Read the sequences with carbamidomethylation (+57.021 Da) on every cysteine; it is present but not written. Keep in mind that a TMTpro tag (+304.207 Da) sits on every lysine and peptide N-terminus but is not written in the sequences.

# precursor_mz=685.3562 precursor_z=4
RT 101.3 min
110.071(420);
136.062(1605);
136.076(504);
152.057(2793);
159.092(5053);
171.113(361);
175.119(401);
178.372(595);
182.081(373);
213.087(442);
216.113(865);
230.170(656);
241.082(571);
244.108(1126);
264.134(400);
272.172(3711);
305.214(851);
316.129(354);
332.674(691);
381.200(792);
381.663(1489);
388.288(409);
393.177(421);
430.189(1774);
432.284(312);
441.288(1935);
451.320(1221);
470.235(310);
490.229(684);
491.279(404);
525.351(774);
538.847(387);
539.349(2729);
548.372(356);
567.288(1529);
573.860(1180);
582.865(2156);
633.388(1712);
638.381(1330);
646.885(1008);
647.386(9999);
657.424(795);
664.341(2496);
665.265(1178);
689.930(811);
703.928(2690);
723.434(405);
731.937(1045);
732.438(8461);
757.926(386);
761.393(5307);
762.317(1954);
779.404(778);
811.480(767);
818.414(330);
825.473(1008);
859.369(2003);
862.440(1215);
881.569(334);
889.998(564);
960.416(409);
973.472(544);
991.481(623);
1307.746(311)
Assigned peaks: 175.119: y1 +R; 272.172: y2 +P; 665.265: y5 +PES[+79.9663]; 762.317: y6 +P; 381.663: y6²⁺; 859.369: y7 +P; 430.189: y7²⁺; 960.416: y8 +T; 881.569: b3 +KGS; 441.288: b3²⁺; 539.349: b5²⁺ +PV; 582.865: b6²⁺ +S; 647.386: b7²⁺ +E; 703.928: b8²⁺ +I; 732.438: b9²⁺ +G; 825.473: b10²⁺ +W; 889.998: b11²⁺ +E; 470.235: y4-H3PO4; 567.288: y5-H3PO4; 664.341: y6-H3PO4; 332.674: y6-H3PO4²⁺; 761.393: y7-H3PO4; 381.200: y7-H3PO4²⁺; 862.440: y8-H3PO4; 991.481: y9-H3PO4; 432.284: b3-H2O²⁺; 573.860: b6-H2O²⁺; 638.381: b7-H2O²⁺; 723.434: b9-H2O²⁺; 171.113: internal IG; 216.113: internal GW-CO; 244.108: internal GW; 316.129: internal WE; 159.092: immonium W; 305.214: cleaved tag
Suggested sequence: KGSPVSEIGWETPPPES[+79.9663]PR
Conf.: high
Also possible: none found
Elemental formula: C107[13C]14H191N26[15N]4O39P
Intensity explained: 76%
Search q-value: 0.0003
Source protein: Beta-1-syntrophin (Sntb1, Q99L88)
Protein positions: 202-220
Protein's organism: Mus musculus
Measured neutral mass: 2737.396 Da
Stretches of unproven order: K1-S3, P4-V5, P15-S17

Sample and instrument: This one is from Mus musculus. Protein digestion was performed with trypsin. Spectra were acquired by HCD fragmentation; the instrument was Orbitrap Fusion Lumos.